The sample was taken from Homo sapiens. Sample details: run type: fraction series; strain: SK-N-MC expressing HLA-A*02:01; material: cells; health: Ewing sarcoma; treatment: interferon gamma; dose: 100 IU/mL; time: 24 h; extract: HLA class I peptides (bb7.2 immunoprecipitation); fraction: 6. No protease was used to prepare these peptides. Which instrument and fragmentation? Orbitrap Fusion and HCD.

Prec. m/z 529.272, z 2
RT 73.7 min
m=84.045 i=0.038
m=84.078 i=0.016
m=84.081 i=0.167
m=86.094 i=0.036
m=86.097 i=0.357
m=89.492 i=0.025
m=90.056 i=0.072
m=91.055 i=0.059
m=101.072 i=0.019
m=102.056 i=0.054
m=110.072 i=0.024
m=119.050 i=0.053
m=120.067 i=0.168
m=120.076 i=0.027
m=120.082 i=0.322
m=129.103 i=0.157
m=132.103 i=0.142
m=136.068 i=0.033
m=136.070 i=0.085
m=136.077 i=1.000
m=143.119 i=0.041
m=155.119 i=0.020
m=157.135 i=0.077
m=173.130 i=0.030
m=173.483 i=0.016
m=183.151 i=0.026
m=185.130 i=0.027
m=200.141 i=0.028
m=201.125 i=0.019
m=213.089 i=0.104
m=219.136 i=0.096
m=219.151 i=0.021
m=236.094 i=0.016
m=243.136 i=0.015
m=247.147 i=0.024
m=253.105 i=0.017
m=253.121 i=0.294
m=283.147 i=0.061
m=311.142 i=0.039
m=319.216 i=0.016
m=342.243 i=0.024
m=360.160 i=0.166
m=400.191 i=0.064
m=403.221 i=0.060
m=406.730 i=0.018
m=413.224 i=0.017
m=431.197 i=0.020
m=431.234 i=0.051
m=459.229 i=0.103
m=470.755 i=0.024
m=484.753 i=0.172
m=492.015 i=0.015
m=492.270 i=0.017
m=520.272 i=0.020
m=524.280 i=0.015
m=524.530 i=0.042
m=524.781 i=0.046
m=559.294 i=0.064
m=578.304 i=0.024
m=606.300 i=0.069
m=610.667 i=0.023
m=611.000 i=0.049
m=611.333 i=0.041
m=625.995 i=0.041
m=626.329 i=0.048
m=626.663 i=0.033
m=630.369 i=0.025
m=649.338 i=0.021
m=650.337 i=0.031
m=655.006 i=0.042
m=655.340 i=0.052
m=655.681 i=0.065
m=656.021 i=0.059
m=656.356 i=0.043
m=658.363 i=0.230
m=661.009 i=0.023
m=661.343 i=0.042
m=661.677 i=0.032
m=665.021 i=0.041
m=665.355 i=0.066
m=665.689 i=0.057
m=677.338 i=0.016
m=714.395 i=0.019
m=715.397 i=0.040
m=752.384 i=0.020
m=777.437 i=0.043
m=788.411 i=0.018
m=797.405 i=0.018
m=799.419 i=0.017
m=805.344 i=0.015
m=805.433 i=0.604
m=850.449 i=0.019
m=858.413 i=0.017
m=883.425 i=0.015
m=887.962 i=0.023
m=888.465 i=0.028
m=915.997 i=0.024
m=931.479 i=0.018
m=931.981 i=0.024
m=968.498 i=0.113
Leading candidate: KAPDFVFYA - 99%
Modifications: none
Chemical formula: C53H72N10O13
Monoisotopic mass: 1056.5280 Da
Explained intensity: 56%
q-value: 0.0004
Order not shown by the fragments: K1-A2, P3-F5
Fragment matches: 136.077 [imm(Y)] | 805.433 [b7] | 120.082 [imm(F)] | 253.121 [y2] | 658.363 [b6] | 484.753 [b8^2] | 84.081 [imm(K-NH3)] | 360.160 [internal-PDF] | 968.498 [b8] | 213.089 [internal-PD] | 459.229 [internal-PDFV] | 90.056 [y1] | 606.300 [internal-PDFVF] | 400.191 [y3] | 559.294 [b5] | 283.147 [internal-FY-CO] | 403.221 [b7^2] | 777.437 [a7] | 311.142 [internal-FY] | 200.141 [b2] | 630.369 [a6] | 247.147 [internal-FV] | 219.151 [internal-FV-CO] | 520.272 [prec-H2O^2] | 431.197 [internal-APDF] | 788.411 [b7-NH3] | 858.413 [y7]